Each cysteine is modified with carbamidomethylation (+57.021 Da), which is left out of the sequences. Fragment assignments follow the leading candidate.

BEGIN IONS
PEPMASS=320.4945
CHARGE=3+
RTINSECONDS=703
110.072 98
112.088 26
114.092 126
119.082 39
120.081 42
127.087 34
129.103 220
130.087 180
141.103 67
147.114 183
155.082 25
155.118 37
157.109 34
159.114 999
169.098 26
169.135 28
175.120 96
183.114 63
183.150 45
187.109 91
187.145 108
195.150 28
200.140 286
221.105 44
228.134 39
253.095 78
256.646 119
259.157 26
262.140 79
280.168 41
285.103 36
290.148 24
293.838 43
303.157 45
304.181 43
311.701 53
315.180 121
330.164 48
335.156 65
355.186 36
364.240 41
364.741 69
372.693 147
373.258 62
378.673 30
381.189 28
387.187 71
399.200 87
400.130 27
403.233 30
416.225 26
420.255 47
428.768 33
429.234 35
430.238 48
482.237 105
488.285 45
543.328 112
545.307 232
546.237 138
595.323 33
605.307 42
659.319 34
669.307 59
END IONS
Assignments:
m/z 110.07: H immonium
m/z 129.10: y1-18
m/z 130.09: y1-17
m/z 147.11: y1
m/z 159.11: a2
m/z 169.10: b2-18
m/z 187.11: b2
m/z 262.14: y2
m/z 330.16: y5^2
m/z 355.19: y6-64^2
m/z 378.67: y6-17^2
m/z 381.19: y3-18
m/z 387.19: y6^2
m/z 399.20: y3
m/z 400.13: int(M(+15.99)HD)
m/z 482.24: y4-64
m/z 546.24: y4
m/z 595.32: y5-64
m/z 659.32: y5
Leading candidate: SVNIM(+15.99)HDK - confident
Share of listed intensity explained: 47%

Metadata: Organism(s): Homo sapiens. Protein cleavage by trypsin. Frag. method: HCD.